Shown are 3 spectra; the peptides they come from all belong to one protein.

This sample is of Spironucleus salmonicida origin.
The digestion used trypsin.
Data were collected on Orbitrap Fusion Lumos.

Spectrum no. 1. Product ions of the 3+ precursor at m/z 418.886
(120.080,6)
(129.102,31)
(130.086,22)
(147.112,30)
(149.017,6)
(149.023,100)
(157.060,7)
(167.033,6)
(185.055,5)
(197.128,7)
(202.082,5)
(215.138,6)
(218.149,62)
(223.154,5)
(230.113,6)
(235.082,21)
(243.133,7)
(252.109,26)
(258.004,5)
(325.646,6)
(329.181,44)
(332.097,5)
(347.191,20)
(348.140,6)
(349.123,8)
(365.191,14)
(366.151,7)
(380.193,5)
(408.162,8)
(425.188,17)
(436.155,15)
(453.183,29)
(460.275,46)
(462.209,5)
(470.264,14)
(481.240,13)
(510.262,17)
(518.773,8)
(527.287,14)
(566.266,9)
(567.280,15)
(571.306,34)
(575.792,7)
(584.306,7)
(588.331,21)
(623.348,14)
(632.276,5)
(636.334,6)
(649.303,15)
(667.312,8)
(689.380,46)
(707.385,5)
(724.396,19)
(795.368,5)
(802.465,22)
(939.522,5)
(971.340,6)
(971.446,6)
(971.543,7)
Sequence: SNNHITQLEAK, 99%
Fragment matches: 129.102 [y1-H2O], 130.086 [y1-NH3], 147.112 [y1], 185.055 [b2-NH3], 197.128 [int(IT-H2O)], 202.082 [b2], 215.138 [int(IT)], 218.149 [y2], 230.113 [int(TQ)], 243.133 [int(LE)], 252.109 [int(NH)], 325.646 [b6-NH3^2], 329.181 [y3-H2O], 347.191 [y3], 365.191 [int(NHI)], 366.151 [int(NNH)], 425.188 [a4], 436.155 [b4-NH3], 453.183 [b4], 460.275 [y4], 470.264 [y8^2], 518.773 [y9-NH3^2], 527.287 [y9^2], 566.266 [b5], 571.306 [y5-NH3], 575.792 [y10-NH3^2], 584.306 [y10^2], 588.331 [y5], 649.303 [b6-H2O], 667.312 [b6], 689.380 [y6], 795.368 [b7], 802.465 [y7], 939.522 [y8]

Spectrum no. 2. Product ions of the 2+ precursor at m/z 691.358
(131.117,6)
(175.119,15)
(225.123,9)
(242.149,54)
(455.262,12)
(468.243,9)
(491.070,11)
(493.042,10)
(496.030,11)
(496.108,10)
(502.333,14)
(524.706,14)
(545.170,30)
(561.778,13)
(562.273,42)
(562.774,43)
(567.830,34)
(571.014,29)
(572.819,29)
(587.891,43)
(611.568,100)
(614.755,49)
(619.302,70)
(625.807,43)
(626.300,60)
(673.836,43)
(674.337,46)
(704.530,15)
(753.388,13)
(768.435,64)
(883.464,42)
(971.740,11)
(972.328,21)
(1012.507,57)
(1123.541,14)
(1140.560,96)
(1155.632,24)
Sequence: LQQEDHETLLR, 99%
Fragment matches: 175.119 [y1], 225.123 [b2-NH3], 242.149 [b2], 502.333 [y4], 561.778 [y9-H2O^2], 562.273 [y9-NH3^2], 562.774 [y9-NH3^2 13C], 625.807 [y10-H2O^2], 626.300 [y10-NH3^2], 768.435 [y6], 883.464 [y7], 1012.507 [y8], 1123.541 [y9-NH3], 1140.560 [y9]

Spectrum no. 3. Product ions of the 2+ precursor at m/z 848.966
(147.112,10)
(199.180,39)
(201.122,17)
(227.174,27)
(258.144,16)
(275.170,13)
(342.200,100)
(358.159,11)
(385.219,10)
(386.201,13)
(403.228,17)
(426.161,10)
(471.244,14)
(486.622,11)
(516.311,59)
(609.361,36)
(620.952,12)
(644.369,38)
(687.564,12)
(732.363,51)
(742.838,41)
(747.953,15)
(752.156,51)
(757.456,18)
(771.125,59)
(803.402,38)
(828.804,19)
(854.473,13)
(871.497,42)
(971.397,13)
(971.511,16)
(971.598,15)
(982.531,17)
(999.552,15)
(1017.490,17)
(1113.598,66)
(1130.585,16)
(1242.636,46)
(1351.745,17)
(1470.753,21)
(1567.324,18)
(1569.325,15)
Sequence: IIDLENQNLQLQQK, 99%
Fragment matches: 147.112 [y1], 199.180 [a2], 227.174 [b2], 258.144 [y2-NH3], 275.170 [y2], 342.200 [b3], 358.159 [int(DLE)], 385.219 [y3-H2O], 386.201 [y3-NH3], 403.228 [y3], 471.244 [int(IDLE)], 516.311 [y4], 644.369 [y5], 757.456 [y6], 854.473 [y7-NH3], 871.497 [y7], 982.531 [y8-NH3], 999.552 [y8], 1113.598 [y9], 1242.636 [y10], 1470.753 [y12]
Probably co-isolated: VYSM(+15.99)ALDVAPPEYAR, charge 2, m/z 849.41; its peaks: 732.363 [y6], 803.402 [y7], 1017.490 [y9], 1130.585 [y10]

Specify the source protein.
Uncharacterized protein (SS50377_16848, V6LFZ6).

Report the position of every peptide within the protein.
IIDLENQNLQLQQK (175-188), SNNHITQLEAK (287-297), LQQEDHETLLR (426-436).

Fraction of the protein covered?
Coverage by residue: 36 of 907 (4%).